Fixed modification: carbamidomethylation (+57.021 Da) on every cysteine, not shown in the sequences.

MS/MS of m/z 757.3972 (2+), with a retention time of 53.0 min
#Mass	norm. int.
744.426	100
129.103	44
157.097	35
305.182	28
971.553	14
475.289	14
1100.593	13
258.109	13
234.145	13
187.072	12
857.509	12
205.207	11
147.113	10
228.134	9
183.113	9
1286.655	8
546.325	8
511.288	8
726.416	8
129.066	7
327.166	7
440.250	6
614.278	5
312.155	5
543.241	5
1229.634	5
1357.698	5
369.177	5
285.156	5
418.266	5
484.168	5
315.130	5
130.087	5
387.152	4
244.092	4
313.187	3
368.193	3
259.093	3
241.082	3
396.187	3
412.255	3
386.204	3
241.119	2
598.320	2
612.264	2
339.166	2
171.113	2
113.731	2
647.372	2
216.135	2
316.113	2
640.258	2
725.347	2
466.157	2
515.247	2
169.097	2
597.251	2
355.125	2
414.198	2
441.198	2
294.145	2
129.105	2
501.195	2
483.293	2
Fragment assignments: 147.11 is y1 +K, 234.15 is y2 +S, 305.18 is y3 +A, 418.27 is y4 +I, 475.29 is y5 +G, 546.33 is y6 +A, 647.37 is y7 +T, 744.43 is y8 +P, 857.51 is y9 +L, 971.55 is y10 +N, 1100.59 is y11 +E, 1229.63 is y12 +E, 1286.66 is y13 +G, 1357.70 is y14 +A, 157.10 is b2 +GV, 228.13 is b3 +A, 285.16 is b4 +G, 414.20 is b5 +E, 543.24 is b6 +E, 130.09 is y1-NH3, 216.14 is y2-H2O, 726.42 is y8-H2O, 396.19 is b5-H2O, 640.26 is b7-NH3, 129.10 is a2, 386.20 is a5, 515.25 is a6, 129.07 is int. AG, 171.11 is int. VA, 187.07 is int. GE, 241.08 is int. EE-H2O, 244.09 is int. EN, 258.11 is int. AGE, 259.09 is int. EE, 313.19 is int. AGIA, 316.11 is int. GEE, 327.17 is int. PTAG, 387.15 is int. AGEE, 440.25 is int. PTAGI, 511.29 is int. PTAGIA
Potential peptides:
1. GVAGEENLPTAGIASK (confidence 99%)
Formula: C64H108N18O24
Precursor mass error: +1.0 ppm
Explained intensity: 85%
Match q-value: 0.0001
Measured neutral mass: 1512.780 Da

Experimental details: The protease here was trypsin. MS/MS acquired on Q Exactive.